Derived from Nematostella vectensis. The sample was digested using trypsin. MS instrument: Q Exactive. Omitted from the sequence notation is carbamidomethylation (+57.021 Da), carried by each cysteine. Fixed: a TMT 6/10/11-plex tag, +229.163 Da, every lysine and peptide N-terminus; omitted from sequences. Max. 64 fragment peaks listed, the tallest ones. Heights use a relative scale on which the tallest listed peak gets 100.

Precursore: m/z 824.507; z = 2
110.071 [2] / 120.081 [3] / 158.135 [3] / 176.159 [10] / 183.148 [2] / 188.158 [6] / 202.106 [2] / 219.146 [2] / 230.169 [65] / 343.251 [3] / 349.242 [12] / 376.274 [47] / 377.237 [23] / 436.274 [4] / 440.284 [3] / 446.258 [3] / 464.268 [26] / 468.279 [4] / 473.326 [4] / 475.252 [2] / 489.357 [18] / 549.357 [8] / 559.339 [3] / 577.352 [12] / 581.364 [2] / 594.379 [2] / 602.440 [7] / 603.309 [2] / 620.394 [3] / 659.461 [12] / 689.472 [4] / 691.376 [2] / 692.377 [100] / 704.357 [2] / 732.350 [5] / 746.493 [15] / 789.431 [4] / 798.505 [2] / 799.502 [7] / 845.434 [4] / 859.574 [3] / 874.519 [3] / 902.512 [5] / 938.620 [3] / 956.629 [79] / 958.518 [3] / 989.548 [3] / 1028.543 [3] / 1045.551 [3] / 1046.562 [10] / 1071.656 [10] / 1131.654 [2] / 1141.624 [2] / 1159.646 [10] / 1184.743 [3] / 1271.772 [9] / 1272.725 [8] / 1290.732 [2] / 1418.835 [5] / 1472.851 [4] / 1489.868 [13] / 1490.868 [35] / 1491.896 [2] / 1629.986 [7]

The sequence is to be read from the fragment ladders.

Charge 2+ and m/z 824.507 put the neutral mass of the precursor at 1646.999 Da.

y ions, from the C-terminus, starting at water plus a proton (19.018):
y1 376.274: +357.256 = K(+229.16)
y2 489.357: +113.083 = L/I
y3 602.440: +113.083 = L/I
y4 659.461: +57.021 = G
y5 746.493: +87.032 = S
y6 859.574: +113.081 = L/I
y7 956.629: +97.055 = P
y8 1071.656: +115.027 = D
y9 1184.743: +113.087 = L/I
y10 1271.772: +87.029 = S
Last y -> MH+ (whole peptide): 376.23 = F with the terminal +229.16

b ladder as read from the N-terminus, with a proton (1.007) as the base:
b1 377.237: +376.230 = F with the terminal +229.16
b2 464.268: +87.031 = S
b3 577.352: +113.084 = L/I
b4 692.377: +115.025 = D
b5 789.431: +97.054 = P
b6 902.512: +113.081 = L/I
b7 989.548: +87.036 = S
b8 1046.562: +57.014 = G
b9 1159.646: +113.084 = L/I
b10 1272.725: +113.079 = L/I
What remains between the final b ion and the whole peptide (MH+, less water)? 357.27 = K(+229.16)

The matching peptide is FSIDPLSGLIK; 1647.001 Da is its calculated mass. Telling L from I takes more than these masses.

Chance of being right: 99%
Peaks accounted for: 120.081: immonium F, 230.169: cleaved tag, 349.242: a1, 376.274: y1, 377.237: b1, 436.274: a2, 446.258: b2-H2O, 464.268: b2, 468.279: internal PLSGL, 489.357: y2, 549.357: a3, 559.339: b3-H2O, 577.352: b3, 581.364: internal PLSGLI, 602.440: y3, 659.461: y4, 692.377: b4, 746.493: y5, 789.431: b5, 859.574: y6, 874.519: a6, 902.512: b6, 938.620: y7-H2O, 956.629: y7, 989.548: b7, 1046.562: b8, 1071.656: y8, 1131.654: a9, 1159.646: b9, 1184.743: y9, 1271.772: y10, 1272.725: b10